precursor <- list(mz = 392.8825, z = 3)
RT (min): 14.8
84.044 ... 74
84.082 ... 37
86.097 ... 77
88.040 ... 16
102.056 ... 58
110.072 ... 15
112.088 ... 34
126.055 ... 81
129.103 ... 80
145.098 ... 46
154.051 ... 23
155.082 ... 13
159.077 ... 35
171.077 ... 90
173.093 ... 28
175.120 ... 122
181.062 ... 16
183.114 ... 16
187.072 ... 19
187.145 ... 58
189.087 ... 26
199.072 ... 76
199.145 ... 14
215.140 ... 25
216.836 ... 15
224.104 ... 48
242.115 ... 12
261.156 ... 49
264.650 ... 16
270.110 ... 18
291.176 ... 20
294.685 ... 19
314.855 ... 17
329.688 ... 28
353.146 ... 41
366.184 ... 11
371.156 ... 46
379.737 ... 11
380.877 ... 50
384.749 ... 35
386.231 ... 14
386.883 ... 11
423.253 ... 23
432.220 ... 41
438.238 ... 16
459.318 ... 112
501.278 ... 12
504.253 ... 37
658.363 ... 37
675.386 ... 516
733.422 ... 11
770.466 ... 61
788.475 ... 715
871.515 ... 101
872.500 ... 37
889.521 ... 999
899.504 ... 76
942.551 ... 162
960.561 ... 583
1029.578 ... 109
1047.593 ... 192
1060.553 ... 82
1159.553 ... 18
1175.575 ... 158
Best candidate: ESATLSEKRR
Certainty: 99%
PTMs: none | Theoretical neutral mass: 1175.6258 Da | Intensity explained: 79% | Bonds covered: 8 of 9 | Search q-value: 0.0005 | Source protein: Protein Niban 2 (NIBAN2, Q96TA1) | Taxon: Homo sapiens | Observed mass: 1175.626 Da | Residues whose order the peaks leave open: K8-R9
What each peak is: 84.044 imm(E-H2O), 84.082 imm(K-NH3), 86.097 imm(L/I), 102.056 a1+, 112.088 imm(R-NH3), 145.098 internal-AT-CO, 155.082 internal-AT-H2O, 159.077 internal-SA, 173.093 internal-AT, 175.120 y1+, 187.145 internal-TL-CO, 189.087 a2+, 199.072 b2-H2O+, 215.140 internal-TL, 270.110 b3-H2O+, 294.685 y4++, 329.688 y5-NH3++, 371.156 b4-H2O+, 386.231 y6-NH3++, 386.883 prec-H2O+++, 459.318 y3+, 501.278 internal-SEKR, 658.363 y5-NH3+, 675.386 y5+, 770.466 y6-H2O+, 788.475 y6+, 871.515 y7-H2O+, 872.500 y7-NH3+, 889.521 y7+, 942.551 y8-H2O+, 960.561 y8+, 1029.578 y9-H2O+, 1047.593 y9+

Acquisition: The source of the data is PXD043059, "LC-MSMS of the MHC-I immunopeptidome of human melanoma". The sample derives from Homo sapiens. Sample details: extract: MHC class I immunoprecipitated peptides. Protease treatment was omitted before the peptides were measured. Mass spectrometer: orbitrap.